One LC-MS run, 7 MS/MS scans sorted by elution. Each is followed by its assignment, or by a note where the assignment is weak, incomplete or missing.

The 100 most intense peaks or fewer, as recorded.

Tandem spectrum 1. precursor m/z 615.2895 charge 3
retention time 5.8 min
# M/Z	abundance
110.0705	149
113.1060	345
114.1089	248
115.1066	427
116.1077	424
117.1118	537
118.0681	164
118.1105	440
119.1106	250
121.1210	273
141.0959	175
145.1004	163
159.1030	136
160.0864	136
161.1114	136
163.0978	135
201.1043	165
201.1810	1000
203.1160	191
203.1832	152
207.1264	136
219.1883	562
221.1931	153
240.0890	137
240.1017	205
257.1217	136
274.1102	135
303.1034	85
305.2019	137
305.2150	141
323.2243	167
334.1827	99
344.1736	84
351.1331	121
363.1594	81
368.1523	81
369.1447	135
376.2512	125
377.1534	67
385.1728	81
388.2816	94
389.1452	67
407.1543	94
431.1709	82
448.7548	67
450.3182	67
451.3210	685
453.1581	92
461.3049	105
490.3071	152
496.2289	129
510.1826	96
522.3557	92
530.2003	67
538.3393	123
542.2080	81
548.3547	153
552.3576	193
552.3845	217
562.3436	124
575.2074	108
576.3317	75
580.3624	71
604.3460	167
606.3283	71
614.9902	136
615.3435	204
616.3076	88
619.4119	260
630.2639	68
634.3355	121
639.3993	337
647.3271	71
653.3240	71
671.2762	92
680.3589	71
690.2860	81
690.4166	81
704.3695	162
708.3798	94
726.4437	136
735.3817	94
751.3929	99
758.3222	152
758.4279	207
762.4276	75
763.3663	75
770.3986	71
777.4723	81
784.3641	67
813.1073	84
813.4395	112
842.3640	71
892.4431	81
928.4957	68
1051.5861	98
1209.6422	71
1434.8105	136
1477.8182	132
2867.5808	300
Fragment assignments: 451.3210: y1 +K(itraq8), 552.3576: y2 +T, 639.3993: y3 +S, 726.4437: y4 +S, 928.4957: y6 +DS, 303.1034: b2 +(ac)-ME, 431.1709: b3 +Q, 758.3222: b6 +QQA, 634.3355: y10-H2O++, 305.2150: intact tag, 113.1060: reporter ion, 114.1089: reporter ion, 115.1066: reporter ion, 116.1077: reporter ion, 117.1118: reporter ion, 118.1105: reporter ion, 119.1106: reporter ion, 121.1210: reporter ion
Candidate sequences:
#1 (ac)-MEQQQASADSSSTK(itraq8), 90%

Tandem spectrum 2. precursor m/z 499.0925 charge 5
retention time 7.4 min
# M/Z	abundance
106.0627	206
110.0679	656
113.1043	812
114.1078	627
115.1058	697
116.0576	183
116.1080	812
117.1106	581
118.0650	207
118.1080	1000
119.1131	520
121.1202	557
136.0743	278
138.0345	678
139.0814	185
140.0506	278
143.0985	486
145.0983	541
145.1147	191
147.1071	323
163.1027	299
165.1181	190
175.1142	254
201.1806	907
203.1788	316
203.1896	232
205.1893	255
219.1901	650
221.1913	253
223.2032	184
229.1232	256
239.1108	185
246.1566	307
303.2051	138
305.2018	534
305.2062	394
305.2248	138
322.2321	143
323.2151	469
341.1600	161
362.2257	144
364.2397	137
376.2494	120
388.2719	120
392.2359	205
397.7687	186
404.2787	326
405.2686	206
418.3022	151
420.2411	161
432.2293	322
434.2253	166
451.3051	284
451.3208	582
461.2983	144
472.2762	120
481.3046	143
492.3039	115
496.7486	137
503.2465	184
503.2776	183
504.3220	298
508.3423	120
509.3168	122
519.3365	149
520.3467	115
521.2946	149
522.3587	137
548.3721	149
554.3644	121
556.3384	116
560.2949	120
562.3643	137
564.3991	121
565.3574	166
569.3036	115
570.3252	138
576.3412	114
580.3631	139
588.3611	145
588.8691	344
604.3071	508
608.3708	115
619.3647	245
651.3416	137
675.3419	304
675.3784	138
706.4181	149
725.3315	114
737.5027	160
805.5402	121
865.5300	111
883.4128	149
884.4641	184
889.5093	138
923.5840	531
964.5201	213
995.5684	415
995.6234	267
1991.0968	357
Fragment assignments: 451.3208: y1 +K(itraq8), 564.3991: y2 +L, 1991.0968: y12, 404.2787: b1 +(itraq8)-V, 588.3611: b3 +PS, 964.5201: b12++, 136.0743: Y immonium, 113.1043: reporter ion, 114.1078: reporter ion, 115.1058: reporter ion, 116.1080: reporter ion, 117.1106: reporter ion, 118.1080: reporter ion, 119.1131: reporter ion, 121.1202: reporter ion
Candidate sequences:
#1 (itraq8)-VPSIANGEMEK(itraq8)YLK(itraq8), 60%

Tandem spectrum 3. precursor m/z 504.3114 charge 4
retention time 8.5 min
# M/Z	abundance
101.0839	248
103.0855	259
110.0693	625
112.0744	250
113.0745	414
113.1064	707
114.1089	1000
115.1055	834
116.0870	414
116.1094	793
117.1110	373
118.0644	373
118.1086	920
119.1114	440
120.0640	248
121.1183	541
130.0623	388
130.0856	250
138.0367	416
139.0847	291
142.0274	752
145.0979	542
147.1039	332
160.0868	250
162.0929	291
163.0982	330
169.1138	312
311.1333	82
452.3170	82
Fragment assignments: 113.1064: reporter ion, 114.1089: reporter ion, 115.1055: reporter ion, 116.1094: reporter ion, 117.1110: reporter ion, 118.1086: reporter ion, 119.1114: reporter ion, 121.1183: reporter ion
Candidate sequences:
#1 (itraq8)-SIRVETLK(itraq8)FILS, 60%

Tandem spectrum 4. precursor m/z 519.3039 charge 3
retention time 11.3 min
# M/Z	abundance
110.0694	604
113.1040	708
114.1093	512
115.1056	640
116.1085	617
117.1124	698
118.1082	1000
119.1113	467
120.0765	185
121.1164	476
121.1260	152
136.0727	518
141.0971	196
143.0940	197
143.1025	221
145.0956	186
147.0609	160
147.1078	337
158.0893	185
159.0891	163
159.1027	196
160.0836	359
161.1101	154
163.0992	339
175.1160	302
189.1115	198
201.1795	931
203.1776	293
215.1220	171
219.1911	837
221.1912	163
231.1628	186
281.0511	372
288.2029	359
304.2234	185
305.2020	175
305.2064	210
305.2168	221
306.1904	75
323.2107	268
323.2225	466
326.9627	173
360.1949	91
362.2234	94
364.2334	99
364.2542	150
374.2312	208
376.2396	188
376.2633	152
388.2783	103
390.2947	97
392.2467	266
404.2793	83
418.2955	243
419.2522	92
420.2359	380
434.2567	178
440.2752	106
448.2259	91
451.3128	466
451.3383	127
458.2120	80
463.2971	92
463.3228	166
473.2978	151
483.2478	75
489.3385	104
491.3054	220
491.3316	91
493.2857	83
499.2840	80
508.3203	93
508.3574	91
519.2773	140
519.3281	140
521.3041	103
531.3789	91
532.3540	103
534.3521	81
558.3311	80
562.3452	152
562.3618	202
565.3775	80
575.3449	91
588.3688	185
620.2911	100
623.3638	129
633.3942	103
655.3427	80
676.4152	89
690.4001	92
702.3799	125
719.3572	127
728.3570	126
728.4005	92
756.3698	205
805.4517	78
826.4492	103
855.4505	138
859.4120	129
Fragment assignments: 451.3128: y1 +K(itraq8), 855.4505: y5, 418.2955: b1 +(itraq8)-I, 531.3789: b2 +L, 562.3452: y2-H2O, 113.1040: reporter ion, 114.1093: reporter ion, 115.1056: reporter ion, 116.1085: reporter ion, 117.1124: reporter ion, 118.1082: reporter ion, 119.1113: reporter ion, 121.1164: reporter ion
Candidate sequences:
#1 (itraq8)-ILGIGMSEK(itraq8), 40%

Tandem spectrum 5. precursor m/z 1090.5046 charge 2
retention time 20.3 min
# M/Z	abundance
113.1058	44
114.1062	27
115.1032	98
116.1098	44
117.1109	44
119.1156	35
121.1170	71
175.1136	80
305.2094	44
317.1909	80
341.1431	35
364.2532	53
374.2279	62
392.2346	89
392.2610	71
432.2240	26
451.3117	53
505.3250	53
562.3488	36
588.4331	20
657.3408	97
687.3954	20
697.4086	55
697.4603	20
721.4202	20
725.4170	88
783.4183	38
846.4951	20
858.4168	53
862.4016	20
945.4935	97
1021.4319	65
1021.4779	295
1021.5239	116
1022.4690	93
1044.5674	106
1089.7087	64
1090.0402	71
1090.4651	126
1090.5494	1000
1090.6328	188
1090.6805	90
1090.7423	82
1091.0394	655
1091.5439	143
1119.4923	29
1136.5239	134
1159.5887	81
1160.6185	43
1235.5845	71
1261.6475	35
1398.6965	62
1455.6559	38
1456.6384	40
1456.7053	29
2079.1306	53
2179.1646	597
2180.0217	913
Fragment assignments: -
Candidate sequences: no confident match

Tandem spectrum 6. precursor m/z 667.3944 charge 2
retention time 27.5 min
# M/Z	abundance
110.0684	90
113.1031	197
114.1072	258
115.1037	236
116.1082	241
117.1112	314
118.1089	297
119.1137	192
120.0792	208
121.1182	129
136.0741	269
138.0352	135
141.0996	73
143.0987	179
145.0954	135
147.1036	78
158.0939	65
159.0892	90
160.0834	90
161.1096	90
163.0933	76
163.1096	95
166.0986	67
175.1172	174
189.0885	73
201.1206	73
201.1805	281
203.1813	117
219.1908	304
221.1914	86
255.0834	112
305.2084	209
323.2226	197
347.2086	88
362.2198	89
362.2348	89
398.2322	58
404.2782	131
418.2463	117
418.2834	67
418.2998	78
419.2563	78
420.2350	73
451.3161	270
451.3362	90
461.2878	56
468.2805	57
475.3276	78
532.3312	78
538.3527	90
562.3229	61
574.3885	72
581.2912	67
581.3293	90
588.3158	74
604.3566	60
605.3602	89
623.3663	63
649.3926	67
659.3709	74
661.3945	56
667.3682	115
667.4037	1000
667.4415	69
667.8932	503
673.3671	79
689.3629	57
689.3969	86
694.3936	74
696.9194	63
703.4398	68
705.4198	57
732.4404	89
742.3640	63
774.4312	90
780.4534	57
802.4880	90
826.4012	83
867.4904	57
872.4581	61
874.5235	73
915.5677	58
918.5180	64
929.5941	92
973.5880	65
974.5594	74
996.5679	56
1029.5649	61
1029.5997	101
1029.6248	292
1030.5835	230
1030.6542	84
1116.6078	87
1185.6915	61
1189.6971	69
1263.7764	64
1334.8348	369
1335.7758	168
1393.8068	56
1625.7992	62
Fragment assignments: 175.1172: y1 +R, 532.3312: y4 +LFP, 362.2348: b1 +(itraq8)-G, 419.2563: b2 +G, 689.3969: b4 +RN, 802.4880: b5 +L, 915.5677: b6 +L, 158.0939: y1-NH3, 667.4037: p++, 113.1031: reporter ion, 114.1072: reporter ion, 115.1037: reporter ion, 116.1082: reporter ion, 117.1112: reporter ion, 118.1089: reporter ion, 119.1137: reporter ion, 121.1182: reporter ion
Candidate sequences:
#1 (itraq8)-GGRNLLFPR, 45%

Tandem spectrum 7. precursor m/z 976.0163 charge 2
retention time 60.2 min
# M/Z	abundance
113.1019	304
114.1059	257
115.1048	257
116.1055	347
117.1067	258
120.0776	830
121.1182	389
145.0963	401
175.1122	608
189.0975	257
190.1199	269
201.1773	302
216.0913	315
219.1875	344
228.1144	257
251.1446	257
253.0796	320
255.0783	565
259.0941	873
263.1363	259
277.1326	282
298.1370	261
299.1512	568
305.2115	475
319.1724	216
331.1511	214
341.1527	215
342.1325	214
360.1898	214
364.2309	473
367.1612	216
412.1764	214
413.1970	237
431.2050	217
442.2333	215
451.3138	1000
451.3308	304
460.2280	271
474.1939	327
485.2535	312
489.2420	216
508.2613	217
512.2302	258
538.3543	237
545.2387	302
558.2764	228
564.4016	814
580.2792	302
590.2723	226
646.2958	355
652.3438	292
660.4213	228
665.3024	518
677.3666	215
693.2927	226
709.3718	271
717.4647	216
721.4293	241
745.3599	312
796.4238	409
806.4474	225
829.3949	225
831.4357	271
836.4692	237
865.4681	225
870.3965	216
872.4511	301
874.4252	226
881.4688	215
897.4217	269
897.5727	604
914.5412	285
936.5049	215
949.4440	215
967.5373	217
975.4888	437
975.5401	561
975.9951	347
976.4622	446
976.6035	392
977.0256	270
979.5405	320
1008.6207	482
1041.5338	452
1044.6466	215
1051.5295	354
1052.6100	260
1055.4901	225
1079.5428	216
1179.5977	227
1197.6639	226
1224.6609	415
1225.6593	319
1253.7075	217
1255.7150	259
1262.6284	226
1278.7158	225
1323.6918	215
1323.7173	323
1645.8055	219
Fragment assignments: -
Candidate sequences: no peptide assigned

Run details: The biological source of the sample is Arachis hypogaea. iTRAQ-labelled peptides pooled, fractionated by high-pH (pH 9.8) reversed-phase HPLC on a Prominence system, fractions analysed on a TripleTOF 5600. Conditions of this sample: run type: fraction series; material: shell; extract: high-pH reversed-phase peptide fraction; itraq channels: mixed treatment conditions. Protease used: trypsin. MS used: TripleTOF 5600.